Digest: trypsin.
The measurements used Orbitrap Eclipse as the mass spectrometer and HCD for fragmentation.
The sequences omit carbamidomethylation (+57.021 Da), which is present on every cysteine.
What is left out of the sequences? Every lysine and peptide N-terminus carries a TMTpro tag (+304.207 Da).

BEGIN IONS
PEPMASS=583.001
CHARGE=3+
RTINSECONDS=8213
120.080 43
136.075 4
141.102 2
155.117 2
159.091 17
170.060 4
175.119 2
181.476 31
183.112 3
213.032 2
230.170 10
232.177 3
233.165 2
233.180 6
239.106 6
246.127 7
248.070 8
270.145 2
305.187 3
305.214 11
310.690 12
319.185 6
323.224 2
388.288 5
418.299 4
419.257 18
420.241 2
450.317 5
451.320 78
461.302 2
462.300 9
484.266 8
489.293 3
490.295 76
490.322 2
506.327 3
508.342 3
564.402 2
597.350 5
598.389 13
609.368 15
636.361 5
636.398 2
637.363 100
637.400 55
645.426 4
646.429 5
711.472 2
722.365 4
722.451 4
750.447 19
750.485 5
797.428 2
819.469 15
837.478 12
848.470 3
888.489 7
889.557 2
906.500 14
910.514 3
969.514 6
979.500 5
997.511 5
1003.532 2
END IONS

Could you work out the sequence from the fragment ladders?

The precursor ion at m/z 583.001 carries charge 3+, so its neutral mass is 1745.981 Da.

Series: y; read from: C-terminus; start: water plus a proton (19.018):
y1 451.320: +432.302 = K(+304.21)
y2 637.400: +186.080 = W
y3 750.485: +113.085 = L/I
y4 910.514: +160.029 = C(+57.02)
End of the y ladder to MH+: 836.47 = a gap of unknown composition

From a start of one proton (1.007), the b ions read from the N-terminal end:
b1 419.257: +418.250 = N with the terminal +304.21
b2 490.295: +71.038 = A
b3 637.363: +147.068 = F
b4 750.447: +113.084 = L/I
b5 837.478: +87.031 = S
b6 997.511: +160.033 = C(+57.02)
From: last b ion; to: whole peptide (MH+ - H2O); difference: 731.47 = a gap of unknown composition

The peptide comes out as NAFISCIWK, calculated mass 1745.978 Da. Note that the steps do not separate L from I.

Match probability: 0.99
Matched peaks:
immonium F: 120.080
immonium W: 159.091
int SC: 248.070
tag ion: 305.214
y2-NH3++: 310.690
b1: 419.257
y1: 451.320
a2: 462.300
b2: 490.295
a3: 609.368
b3: 637.363
y2: 637.400
a4: 722.451
b4: 750.447
y3: 750.485
b5-H2O: 819.469
b5: 837.478
y4: 910.514
a6: 969.514
b6-H2O: 979.500
b6: 997.511